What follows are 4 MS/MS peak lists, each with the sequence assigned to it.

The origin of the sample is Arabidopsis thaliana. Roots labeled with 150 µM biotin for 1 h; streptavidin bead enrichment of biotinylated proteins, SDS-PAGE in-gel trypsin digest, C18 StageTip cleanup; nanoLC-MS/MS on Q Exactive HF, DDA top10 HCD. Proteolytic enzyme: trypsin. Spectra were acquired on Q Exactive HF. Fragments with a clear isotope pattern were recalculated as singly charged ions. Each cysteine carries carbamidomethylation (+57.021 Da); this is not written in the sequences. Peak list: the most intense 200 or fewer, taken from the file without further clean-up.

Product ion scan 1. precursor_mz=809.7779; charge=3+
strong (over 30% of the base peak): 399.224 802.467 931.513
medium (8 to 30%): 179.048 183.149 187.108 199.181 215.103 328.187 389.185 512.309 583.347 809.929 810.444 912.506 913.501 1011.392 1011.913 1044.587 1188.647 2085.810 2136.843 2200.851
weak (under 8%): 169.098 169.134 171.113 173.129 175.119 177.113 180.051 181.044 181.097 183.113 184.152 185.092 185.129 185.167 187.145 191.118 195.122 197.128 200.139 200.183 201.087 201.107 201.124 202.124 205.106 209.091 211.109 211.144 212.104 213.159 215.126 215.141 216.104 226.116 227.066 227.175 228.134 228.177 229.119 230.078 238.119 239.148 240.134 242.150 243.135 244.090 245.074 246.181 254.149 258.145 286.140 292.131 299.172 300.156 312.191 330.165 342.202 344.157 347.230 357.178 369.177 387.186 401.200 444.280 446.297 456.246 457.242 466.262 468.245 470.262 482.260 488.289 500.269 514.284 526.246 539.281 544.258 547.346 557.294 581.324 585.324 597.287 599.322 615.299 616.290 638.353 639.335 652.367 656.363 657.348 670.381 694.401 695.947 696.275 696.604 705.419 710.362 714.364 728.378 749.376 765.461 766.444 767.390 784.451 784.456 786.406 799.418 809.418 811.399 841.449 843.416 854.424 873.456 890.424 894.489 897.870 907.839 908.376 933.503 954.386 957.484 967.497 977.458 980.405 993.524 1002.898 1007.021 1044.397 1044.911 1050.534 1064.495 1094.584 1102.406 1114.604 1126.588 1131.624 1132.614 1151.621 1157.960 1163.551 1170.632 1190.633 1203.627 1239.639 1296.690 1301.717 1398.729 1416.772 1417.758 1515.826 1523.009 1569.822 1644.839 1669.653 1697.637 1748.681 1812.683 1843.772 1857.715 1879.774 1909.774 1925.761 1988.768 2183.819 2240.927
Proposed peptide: DVLALASLEVDLGSIEPGTTVTVK, very strong, 99%
Modified residues: none | Chemical formula: C107H183N25O38 | Precursor error: -1.5 ppm | Cleavages seen: 19 of 23 | Precursor neutral mass: 2426.312 Da
Annotation: 802.47 (y8); 399.22 (b4); 931.51 (y9); 328.19 (b3); 1188.65 (y12); 215.10 (b2); 187.11 (a2); 913.50 (y9-H2O); 512.31 (b5); 583.35 (b6); 1044.59 (y10); 912.51 (b9); 1131.62 (y11); 347.23 (y3); 201.12 (internal SL); 705.42 (y7); 342.20 (internal LEV); 243.14 (internal LE); 1416.77 (y14); 670.38 (b7); 557.29 (internal PGTTVT); 765.46 (b8-H2O); 1170.63 (y12-H2O); 652.37 (b7-H2O); 547.35 (y5); 1301.72 (y13); 229.12 (internal EV); 330.17 (internal SLE); 1126.59 (b11); 387.19 (internal GSIE); 286.14 (internal DLG); 185.13 (internal LA); 173.13 (internal SL-CO); 784.45 (y8-H2O); 1515.83 (y15); 894.49 (b9-H2O); 456.25 (internal PGTTV); 240.13 (internal LGS-H2O); 401.20 (internal ASLE); 514.28 (y10-NH3++); 258.15 (internal LGS); 1114.60 (y11-NH3); 357.18 (internal PGTT); 246.18 (y2); 466.26 (y9++); 183.11 (internal SL-H2O); 446.30 (y4); 215.14 (y4-NH3++); 213.16 (internal VL); 1296.69 (b13); 171.11 (internal LG); 216.10 (b2 iso1); 185.17 (internal VL-CO); 211.11 (internal EV-H2O)

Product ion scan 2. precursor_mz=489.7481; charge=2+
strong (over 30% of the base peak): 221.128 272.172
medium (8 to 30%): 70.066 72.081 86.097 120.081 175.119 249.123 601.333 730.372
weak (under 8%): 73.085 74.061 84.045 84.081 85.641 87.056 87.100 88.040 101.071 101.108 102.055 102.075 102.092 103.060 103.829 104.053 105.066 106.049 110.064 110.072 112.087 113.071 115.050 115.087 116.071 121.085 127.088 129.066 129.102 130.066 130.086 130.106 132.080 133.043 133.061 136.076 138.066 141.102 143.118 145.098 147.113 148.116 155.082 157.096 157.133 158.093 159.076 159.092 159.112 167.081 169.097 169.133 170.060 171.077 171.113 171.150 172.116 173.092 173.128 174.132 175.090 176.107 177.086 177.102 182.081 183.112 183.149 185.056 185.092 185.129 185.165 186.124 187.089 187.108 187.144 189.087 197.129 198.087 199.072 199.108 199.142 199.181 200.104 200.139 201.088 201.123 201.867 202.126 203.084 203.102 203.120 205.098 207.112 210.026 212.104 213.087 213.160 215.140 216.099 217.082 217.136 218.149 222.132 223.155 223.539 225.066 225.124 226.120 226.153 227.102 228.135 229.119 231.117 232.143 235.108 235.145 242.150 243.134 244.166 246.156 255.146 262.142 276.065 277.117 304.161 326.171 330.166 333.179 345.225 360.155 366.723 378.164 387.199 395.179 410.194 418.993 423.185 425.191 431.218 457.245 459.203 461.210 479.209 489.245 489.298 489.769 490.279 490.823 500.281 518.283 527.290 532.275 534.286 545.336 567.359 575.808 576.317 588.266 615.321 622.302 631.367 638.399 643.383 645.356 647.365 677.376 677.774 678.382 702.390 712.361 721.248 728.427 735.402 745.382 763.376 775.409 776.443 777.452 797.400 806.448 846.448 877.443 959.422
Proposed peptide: TFETIDPR, very strong, 99%
Modified residues: none | Chemical formula: C43H67N11O15 | Precursor error: -0.2 ppm | Cleavages seen: 7 of 7 | Precursor neutral mass: 977.482 Da
Annotation: 272.17 (y2); 221.13 (a2); 86.10 (immonium L/I); 249.12 (b2); 730.37 (y6); 120.08 (immonium F); 175.12 (y1); 601.33 (y5); 70.07 (immonium P); 201.12 (internal ID-CO); 378.16 (b3); 74.06 (a1); 222.13 (a2 iso1); 84.05 (immonium E-H2O); 277.12 (internal FE); 102.06 (immonium E); 255.15 (y2-NH3); 712.36 (y6-H2O); 215.14 (internal TI); 187.14 (internal TI-CO); 185.09 (internal DP-CO); 87.10 (immonium L/I iso1); 479.21 (b4); 500.28 (y4); 326.17 (internal IDP); 387.20 (y3); 197.13 (internal TI-H2O); 213.09 (internal DP); 229.12 (internal ID); 330.17 (internal TID); 158.09 (y1-NH3); 202.13 (internal ID-CO iso1); 360.16 (b3-H2O); 88.04 (immonium D); 877.44 (y7); 121.09 (immonium F iso1); 112.09 (immonium R-NH3); 103.06 (immonium E iso1)

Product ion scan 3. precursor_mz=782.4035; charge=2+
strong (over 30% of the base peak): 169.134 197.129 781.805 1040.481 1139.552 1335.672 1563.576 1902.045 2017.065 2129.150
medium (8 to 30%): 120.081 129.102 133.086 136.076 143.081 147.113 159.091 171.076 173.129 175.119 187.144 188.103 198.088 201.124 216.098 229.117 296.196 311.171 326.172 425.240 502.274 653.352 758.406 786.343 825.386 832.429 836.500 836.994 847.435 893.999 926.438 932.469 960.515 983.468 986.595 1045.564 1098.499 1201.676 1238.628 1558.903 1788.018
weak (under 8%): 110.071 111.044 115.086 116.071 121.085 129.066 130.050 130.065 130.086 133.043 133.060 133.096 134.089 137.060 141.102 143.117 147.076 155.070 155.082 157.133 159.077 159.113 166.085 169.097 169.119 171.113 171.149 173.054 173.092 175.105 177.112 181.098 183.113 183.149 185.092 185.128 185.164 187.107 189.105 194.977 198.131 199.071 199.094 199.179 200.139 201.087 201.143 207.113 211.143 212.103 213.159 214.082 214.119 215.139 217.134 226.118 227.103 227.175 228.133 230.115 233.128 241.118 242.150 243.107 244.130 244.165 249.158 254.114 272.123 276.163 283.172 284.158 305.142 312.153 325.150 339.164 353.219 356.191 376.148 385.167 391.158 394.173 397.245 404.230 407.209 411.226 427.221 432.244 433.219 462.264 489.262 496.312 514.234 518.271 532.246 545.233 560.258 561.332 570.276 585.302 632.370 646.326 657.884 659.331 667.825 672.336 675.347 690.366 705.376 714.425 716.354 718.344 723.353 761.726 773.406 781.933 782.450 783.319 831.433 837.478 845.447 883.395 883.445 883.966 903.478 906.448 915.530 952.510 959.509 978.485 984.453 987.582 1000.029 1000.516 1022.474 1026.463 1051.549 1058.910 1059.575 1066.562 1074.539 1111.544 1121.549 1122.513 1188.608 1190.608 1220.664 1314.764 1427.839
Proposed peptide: DLPVVGGTGDFVMTR, strong, 90%
Modified residues: none | Chemical formula: C68H110N18O22S | Precursor error: +10.3 ppm | Cleavages seen: 11 of 14 | Precursor neutral mass: 1562.792 Da
Annotation: 1040.48 (y10); 1139.55 (y11); 1335.67 (y13); 326.17 (b3); 216.10 (internal GGT); 120.08 (immonium F); 175.12 (y1); 201.12 (a2); 983.47 (y9); 296.20 (internal PVV); 425.24 (b4); 198.09 (internal GGT-H2O); 229.12 (b2); 653.35 (y5); 1238.63 (y12); 926.44 (y8); 825.39 (y7); 659.33 (y13-H2O++); 1121.55 (y11-H2O); 397.25 (a4); 407.21 (y3); 570.28 (y11++); 1022.47 (y10-H2O); 276.16 (y2); 353.22 (internal PVVG); 1122.51 (y11-NH3); 214.12 (internal VGG); 121.09 (immonium F iso1)

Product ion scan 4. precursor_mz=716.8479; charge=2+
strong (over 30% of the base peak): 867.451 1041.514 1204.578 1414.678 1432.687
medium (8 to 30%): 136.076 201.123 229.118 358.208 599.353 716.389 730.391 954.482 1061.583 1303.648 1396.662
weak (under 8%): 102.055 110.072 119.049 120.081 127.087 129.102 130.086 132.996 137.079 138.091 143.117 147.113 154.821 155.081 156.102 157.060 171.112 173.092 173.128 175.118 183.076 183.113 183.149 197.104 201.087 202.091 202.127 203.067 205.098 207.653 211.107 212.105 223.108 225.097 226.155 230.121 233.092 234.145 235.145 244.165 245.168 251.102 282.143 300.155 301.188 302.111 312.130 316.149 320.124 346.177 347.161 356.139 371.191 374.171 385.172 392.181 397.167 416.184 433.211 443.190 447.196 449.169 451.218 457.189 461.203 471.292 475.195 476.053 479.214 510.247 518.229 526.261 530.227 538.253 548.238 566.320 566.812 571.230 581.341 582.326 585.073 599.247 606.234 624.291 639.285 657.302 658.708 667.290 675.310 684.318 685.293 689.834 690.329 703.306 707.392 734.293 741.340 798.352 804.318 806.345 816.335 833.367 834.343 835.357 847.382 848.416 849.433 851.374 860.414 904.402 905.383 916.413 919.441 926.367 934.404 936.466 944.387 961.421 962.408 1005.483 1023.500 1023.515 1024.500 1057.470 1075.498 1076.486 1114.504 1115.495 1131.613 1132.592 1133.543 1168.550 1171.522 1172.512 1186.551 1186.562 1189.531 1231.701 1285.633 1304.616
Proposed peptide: EVYSSHMQLGGPK, very strong, 99%
Modified residues: none | Chemical formula: C62H97N17O20S | Precursor error: -0.3 ppm | Cleavages seen: 12 of 12 | Precursor neutral mass: 1431.681 Da
Annotation: 1432.69 (precursor); 1204.58 (y11); 1041.51 (y10); 867.45 (y8); 201.12 (a2); 954.48 (y9); 136.08 (immonium Y); 730.39 (y7); 229.12 (b2); 358.21 (y4); 1303.65 (y12); 599.35 (y6); 244.17 (y2); 471.29 (y5); 1186.56 (y11-H2O); 301.19 (y3); 211.11 (b2-H2O); 392.18 (b3); 685.29 (b6-H2O); 374.17 (b3-H2O); 936.47 (y9-H2O); 1189.53 (b11); 962.41 (b8); 703.31 (b6); 110.07 (immonium H); 129.10 (y1-H2O); 226.16 (y2-H2O); 251.10 (internal YS); 944.39 (b8-H2O); 675.31 (a6); 582.33 (y6-NH3); 461.20 (b4-H2O); 834.34 (b7); 223.11 (internal YS-CO); 233.09 (internal YS-H2O); 147.11 (y1); 1023.50 (y10-H2O); 548.24 (b5-H2O); 202.13 (a2 iso1); 816.34 (b7-H2O); 230.12 (b2 iso1); 479.21 (b4); 1057.47 (b9-H2O); 1171.52 (b11-H2O); 137.08 (immonium Y iso1); 225.10 (internal SH); 1285.63 (y12-H2O); 475.20 (internal YSSH); 102.06 (a1); 312.13 (internal SSH); 1024.50 (y10-H2O iso1); 1114.50 (b10-H2O); 130.09 (y1-NH3); 806.35 (a7); 934.40 (a8); 155.08 (internal GP); 197.10 (internal SH-CO); 212.11 (internal GGP); 356.14 (internal SHM); 245.17 (y2 iso1); 510.25 (internal HMQL); 397.17 (internal HMQ); 451.22 (a4); 171.11 (internal LG); 127.09 (internal GP-CO); 143.12 (internal LG-CO)